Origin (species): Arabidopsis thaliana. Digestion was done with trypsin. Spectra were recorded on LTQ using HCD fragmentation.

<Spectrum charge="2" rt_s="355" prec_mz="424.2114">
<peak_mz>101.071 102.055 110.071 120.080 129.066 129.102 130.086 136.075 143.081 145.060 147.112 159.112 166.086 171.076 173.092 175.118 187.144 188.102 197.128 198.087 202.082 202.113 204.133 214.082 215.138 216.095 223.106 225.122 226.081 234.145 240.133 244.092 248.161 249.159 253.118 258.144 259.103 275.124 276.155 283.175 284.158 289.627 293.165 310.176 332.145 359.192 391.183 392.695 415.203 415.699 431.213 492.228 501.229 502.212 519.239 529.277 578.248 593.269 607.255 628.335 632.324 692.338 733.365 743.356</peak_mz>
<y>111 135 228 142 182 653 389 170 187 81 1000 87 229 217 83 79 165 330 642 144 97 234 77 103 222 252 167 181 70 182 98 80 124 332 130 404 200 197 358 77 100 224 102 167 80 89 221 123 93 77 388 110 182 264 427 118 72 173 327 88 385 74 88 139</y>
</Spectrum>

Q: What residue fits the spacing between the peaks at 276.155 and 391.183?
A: The separation is 115.028, consistent with aspartate (D) at residue mass 115.027.

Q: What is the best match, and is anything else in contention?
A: NTIQDEK
ID confidence: 99%

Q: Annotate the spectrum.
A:
- Q immonium, 101.071
- E immonium, 102.055
- y1-H2O, 129.102
- y1-NH3, 130.086
- y1, 147.112
- a2, 188.102
- b2-H2O, 198.087
- b2, 216.095
- y2-H2O, 258.144
- y2, 276.155
- y3, 391.183
- precursor-H2O++, 415.203
- precursor-NH3++, 415.699
- y4-H2O, 501.229
- y4-NH3, 502.212
- y4, 519.239
- y5, 632.324
- y6, 733.365

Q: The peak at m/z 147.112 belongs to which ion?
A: Ion y1 is the peak at m/z 147.112: the last residue (K), charge 1+.

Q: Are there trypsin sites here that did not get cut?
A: Zero.

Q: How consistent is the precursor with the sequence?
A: Computed m/z 424.2114, giving -0.1 ppm error.